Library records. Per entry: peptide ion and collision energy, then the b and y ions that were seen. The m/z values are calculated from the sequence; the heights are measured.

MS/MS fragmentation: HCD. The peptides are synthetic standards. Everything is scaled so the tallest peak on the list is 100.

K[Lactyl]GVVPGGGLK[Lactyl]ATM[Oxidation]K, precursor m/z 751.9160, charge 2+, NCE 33
<pre>
147.1128 ... 6 y1
258.1448 ... 25 b2
294.1482 ... 2 y2
357.2133 ... 100 b3
395.1959 ... 2 y3
456.2816 ... 15 b4
466.2330 ... 5 y4
524.2788 ... 8 y10²⁺
573.8130 ... 2 y11²⁺
666.3491 ... 3 y5
893.4761 ... 3 y8
950.4976 ... 5 y9
1047.5503 ... 64 y10
1146.6188 ... 5 y11
1302.7086 ... 2 y13
</pre>

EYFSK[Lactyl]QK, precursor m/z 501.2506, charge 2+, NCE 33
<pre>
147.1128 ... 28 y1
275.1714 ... 24 y2
293.1132 ... 9 b2
355.1976 ... 14 y5²⁺
436.7292 ... 1 y6²⁺
440.1816 ... 2 b3
475.2875 ... 33 y3
562.3195 ... 100 y4
709.3879 ... 74 y5
872.4512 ... 7 y6
</pre>

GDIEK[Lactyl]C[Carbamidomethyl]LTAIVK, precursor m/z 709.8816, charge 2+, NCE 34
<pre>
147.1128 ... 100 y1
173.0557 ... 11 b2
246.1812 ... 78 y2
286.1397 ... 51 b3
359.2653 ... 32 y3
415.1823 ... 19 b4
430.3024 ... 52 y4
531.3501 ... 64 y5
615.2985 ... 13 b5
644.4341 ... 64 y6
</pre>

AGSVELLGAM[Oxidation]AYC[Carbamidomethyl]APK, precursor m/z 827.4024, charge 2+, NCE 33
<pre>
129.0659 ... 14 b2
147.1128 ... 44 y1
216.0979 ... 46 b3
244.1656 ... 100 y2
315.1663 ... 28 b4
315.2027 ... 46 y3
444.2089 ... 33 b5
557.2930 ... 39 b6
670.3770 ... 13 b7
984.4277 ... 28 y9
</pre>

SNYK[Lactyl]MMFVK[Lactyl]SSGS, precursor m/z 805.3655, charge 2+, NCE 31
<pre>
106.0499 ... 28 y1
163.0713 ... 70 y2
202.0822 ... 100 b2
250.1034 ... 34 y3
337.1354 ... 48 y4
365.1456 ... 55 b3
523.2383 ... 7 y9²⁺
537.2433 ... 98 b8²⁺
537.2515 ... 98 y5
565.2617 ... 64 b4
636.3199 ... 18 y6
696.3021 ... 38 b5
752.8442 ... 2 b12²⁺
783.3883 ... 8 y7
827.3427 ... 34 b6
914.4288 ... 7 y8
974.4110 ... 38 b7
1073.4795 ... 25 b8
1273.5956 ... 5 b9
1360.6276 ... 1 b10
</pre>

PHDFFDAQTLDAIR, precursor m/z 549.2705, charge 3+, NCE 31
<pre>
118.0631 ... 1 b2²⁺
175.1190 ... 58 y1
235.1190 ... 67 b2
288.2030 ... 51 y2
294.1792 ... 7 y5²⁺
322.6450 ... 2 b5²⁺
344.7030 ... 2 y6²⁺
350.1459 ... 24 b3
359.2401 ... 79 y3
380.1585 ... 36 b6²⁺
408.7323 ... 1 y7²⁺
415.6770 ... 19 b7²⁺
474.2671 ... 98 y4
479.7063 ... 5 b8²⁺
497.2143 ... 47 b4
530.2302 ... 5 b9²⁺
587.3511 ... 64 y5
644.2827 ... 22 b5
644.2856 ... 22 b11²⁺
688.3988 ... 100 y6
706.3463 ... 1 y12²⁺
759.3097 ... 57 b6
816.4574 ... 22 y7
830.3468 ... 33 b7
887.4945 ... 2 y8
958.4053 ... 9 b8
1002.5214 ... 1 y9
1059.4530 ... 1 b9
</pre>

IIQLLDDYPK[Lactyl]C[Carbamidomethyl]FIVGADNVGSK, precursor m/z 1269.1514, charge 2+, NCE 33
<pre>
147.1128 ... 4 y1
227.1754 ... 23 b2
234.1448 ... 4 y2
291.1663 ... 24 y3
355.2340 ... 100 b3
390.2347 ... 10 y4
468.3181 ... 30 b4
504.2776 ... 17 y5
581.4021 ... 6 b5
619.3046 ... 16 y6
690.3417 ... 12 y7
696.4291 ... 2 b6
747.3632 ... 69 y8
811.4560 ... 5 b7
846.4316 ... 39 y9
959.5156 ... 16 y10
974.5193 ... 4 b8
1071.5721 ... 1 b9
1106.5841 ... 11 y11
</pre>

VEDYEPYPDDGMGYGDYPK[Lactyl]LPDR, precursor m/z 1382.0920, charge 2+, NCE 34
<pre>
175.1190 ... 79 y1
229.1183 ... 28 b2
344.1452 ... 64 b3
387.1987 ... 100 y3
500.2827 ... 18 y4
507.2086 ... 11 b4
797.4516 ... 82 y6
960.5149 ... 83 y7
1132.5634 ... 14 y9
1352.6481 ... 23 y11
1483.6886 ... 13 y12
1540.7101 ... 15 y13
</pre>

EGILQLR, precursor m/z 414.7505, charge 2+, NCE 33
<pre>
175.1190 ... 63 y1
187.0713 ... 17 b2
288.2030 ... 48 y2
300.1554 ... 3 b3
416.2616 ... 91 y3
529.3456 ... 100 y4
642.4297 ... 10 y5
699.4512 ... 15 y6
</pre>

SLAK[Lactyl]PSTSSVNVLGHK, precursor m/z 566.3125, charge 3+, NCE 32
<pre>
147.1128 ... 26 y1
201.1234 ... 99 b2
272.1605 ... 80 b3
277.1765 ... 2 y5²⁺
284.1717 ... 13 y2
341.1932 ... 28 y3
379.2082 ... 1 b7²⁺
383.7321 ... 2 y7²⁺
427.2481 ... 7 y8²⁺
454.2773 ... 20 y4
470.7642 ... 7 y9²⁺
472.2766 ... 16 b4
515.7744 ... 1 b10²⁺
521.2880 ... 3 y10²⁺
553.3456 ... 13 y5
564.8040 ... 11 y11²⁺
613.3304 ... 100 y12²⁺
622.3301 ... 1 b12²⁺
656.3614 ... 1 b6
667.3886 ... 34 y6
707.3828 ... 4 b14²⁺
713.3884 ... 13 y13²⁺
757.4091 ... 3 b7
766.4570 ... 12 y7
844.4411 ... 1 b8
853.4890 ... 29 y8
931.4731 ... 6 b9
940.5211 ... 13 y9
1030.5415 ... 1 b10
1041.5687 ... 12 y10
1128.6007 ... 16 y11
1144.5845 ... 1 b11
1225.6536 ... 29 y12
</pre>

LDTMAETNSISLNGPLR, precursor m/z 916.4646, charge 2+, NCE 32
<pre>
175.1190 ... 55 y1
229.1183 ... 46 b2
288.2030 ... 6 y2
330.1660 ... 100 b3
385.2558 ... 17 y3
435.2638 ... 1 y8²⁺
442.2773 ... 47 y4
461.2065 ... 8 b4
532.2435 ... 12 b5
556.3202 ... 34 y5
586.3251 ... 9 y11²⁺
661.2861 ... 11 b6
669.4042 ... 21 y6
686.3650 ... 10 y13²⁺
756.4363 ... 77 y7
762.3339 ... 8 b7
869.5203 ... 24 y8
876.3768 ... 3 b8
956.5524 ... 46 y9
1070.5953 ... 24 y10
1076.4928 ... 8 b10
1171.6429 ... 56 y11
1300.6855 ... 29 y12
1371.7227 ... 22 y13
1502.7632 ... 3 y14
</pre>